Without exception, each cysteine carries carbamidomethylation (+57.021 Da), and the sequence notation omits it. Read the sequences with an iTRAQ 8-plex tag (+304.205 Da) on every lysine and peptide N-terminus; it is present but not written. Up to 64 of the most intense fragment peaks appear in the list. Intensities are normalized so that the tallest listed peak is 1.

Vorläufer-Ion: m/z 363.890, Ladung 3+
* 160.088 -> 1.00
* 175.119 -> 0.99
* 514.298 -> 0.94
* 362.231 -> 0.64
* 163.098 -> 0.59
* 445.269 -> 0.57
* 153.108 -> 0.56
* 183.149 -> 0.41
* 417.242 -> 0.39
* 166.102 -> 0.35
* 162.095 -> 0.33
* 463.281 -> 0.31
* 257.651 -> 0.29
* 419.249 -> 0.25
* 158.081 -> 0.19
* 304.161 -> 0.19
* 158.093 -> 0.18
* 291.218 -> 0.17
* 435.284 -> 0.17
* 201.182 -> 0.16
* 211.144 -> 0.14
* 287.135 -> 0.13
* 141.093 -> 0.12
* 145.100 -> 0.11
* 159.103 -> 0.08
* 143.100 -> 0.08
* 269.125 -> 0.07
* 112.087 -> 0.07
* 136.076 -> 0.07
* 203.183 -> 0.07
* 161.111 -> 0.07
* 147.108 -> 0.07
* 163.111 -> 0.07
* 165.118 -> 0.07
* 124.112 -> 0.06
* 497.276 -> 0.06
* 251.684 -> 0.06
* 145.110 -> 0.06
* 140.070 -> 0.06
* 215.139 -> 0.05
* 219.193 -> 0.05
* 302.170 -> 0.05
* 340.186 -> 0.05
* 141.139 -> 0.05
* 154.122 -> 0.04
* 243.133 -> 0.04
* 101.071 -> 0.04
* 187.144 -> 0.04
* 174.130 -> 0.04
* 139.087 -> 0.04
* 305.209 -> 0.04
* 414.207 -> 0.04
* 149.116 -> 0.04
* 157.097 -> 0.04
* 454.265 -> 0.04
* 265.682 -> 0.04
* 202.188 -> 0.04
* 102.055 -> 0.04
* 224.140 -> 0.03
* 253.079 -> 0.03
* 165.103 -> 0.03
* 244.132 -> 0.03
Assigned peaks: y1 (175.12), y2 (304.16), y3 (417.24), y4 (514.30), y4(2+) (257.65), b1 (362.23), b2 (463.28), y1-NH3 (158.09), y2-NH3 (287.14), y4-NH3 (497.28), b2-H2O (445.27), a2 (435.28), int LP-CO (183.15), int TL-CO (187.14), int LP (211.14), int TL (215.14), int LE (243.13), int PLE (340.19), immonium E (102.06), immonium R-NH3 (112.09), intact tag (305.21)
Leading candidate: GTLPLER (confidence 99%)
Mods: only the fixed ones
Theoretical neutral mass: 1088.6497 Da
Taxon: Microcystis aeruginosa
Measured neutral mass: 1088.648 Da
Order not fixed by the main ion series: none

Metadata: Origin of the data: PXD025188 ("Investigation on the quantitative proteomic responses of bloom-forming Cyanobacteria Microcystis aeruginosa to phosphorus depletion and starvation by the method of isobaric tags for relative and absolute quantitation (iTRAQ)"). Sample species: Microcystis aeruginosa. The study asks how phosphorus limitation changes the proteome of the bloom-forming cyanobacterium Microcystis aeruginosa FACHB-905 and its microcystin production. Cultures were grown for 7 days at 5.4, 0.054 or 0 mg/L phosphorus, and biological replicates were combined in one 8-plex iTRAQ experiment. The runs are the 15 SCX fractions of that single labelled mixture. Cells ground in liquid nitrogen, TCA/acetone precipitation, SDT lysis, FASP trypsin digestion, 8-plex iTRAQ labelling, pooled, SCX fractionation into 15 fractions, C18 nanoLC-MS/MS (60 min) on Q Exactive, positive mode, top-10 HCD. The sample: strain: FACHB-905; material: cells; medium: BG-11 with varied phosphorus; time: 7 days; mixed conditions: phosphorus 5.4 mg/L (2 replicates), 0.054 mg/L (3 replicates), 0 mg/L (3 replicates); fraction: SCX fraction 5. Cleavage enzyme: trypsin. Spectra from Q Exactive HF, fragmentation method HCD.